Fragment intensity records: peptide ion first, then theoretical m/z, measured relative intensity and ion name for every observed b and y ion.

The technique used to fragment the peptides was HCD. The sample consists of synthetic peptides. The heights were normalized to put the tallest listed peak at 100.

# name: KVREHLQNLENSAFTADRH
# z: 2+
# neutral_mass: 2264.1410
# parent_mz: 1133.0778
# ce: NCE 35
             m/z    Abundance (%)              ion
        156.0768             24.0               y1
        312.1779            100.0               y2
        384.2718             17.0               b3
        427.2048              6.0               y3
        513.3143             15.0               b4
        599.2896              8.0               y5
        650.3733              9.0               b5
        681.3679              7.0            b11++
        760.4024              7.0            b13++
        833.9366              8.0            b14++
        891.5159             10.0               b7
        904.4272              7.0               y8
        977.4925              8.0            b17++
       1018.4701             18.0               y9
       1019.4961             16.0            y17++
       1055.5431             77.0            b18++
       1247.6855             14.0              b10
       1260.5967              8.0              y11
$$$$

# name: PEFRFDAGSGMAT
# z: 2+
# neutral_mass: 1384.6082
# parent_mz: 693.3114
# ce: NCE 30
             m/z    Abundance (%)              ion
        120.0655             25.0               y1
        191.1026             34.0               y2
        227.1026             11.0               b2
        322.1431              2.0               y3
        374.1711              2.0               b3
        396.6874              4.0             b6++
        432.2060              4.0             b7++
        460.7167              4.0             b8++
        504.2327             15.0             b9++
        523.2181              2.0               y6
        530.2722              5.0               b4
        532.7434             75.0            b10++
        598.2637             11.0            b11++
        633.7822             10.0            b12++
        677.3406              3.0               b5
        792.3675             18.0               b6
        863.4046             10.0               b7
        920.4261             10.0               b8
       1007.4581             10.0               b9
       1064.4796            100.0              b10
       1159.5200              8.0              y11
       1195.5200             44.0              b11
       1266.5571              9.0              b12
       1288.5626              3.0              y12
$$$$

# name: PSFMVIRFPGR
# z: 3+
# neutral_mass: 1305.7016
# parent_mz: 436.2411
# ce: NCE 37
             m/z    Abundance (%)              ion
        175.1190             28.0               y1
        185.0921              9.0               b2
        232.1404              2.0               y2
        316.6850              3.0             y5++
        329.1932             16.0               y3
        332.1605              3.0               b3
        373.2270              4.0             y6++
        416.2309              3.0             b7++
        422.7612              7.0             y7++
        476.2616             24.0               y4
        488.2815             16.0             y8++
        561.8157             31.0             y9++
        605.3317            100.0            y10++
        632.3627              2.0               y5
        745.4468              3.0               y6
        975.5557              1.0               y8
$$$$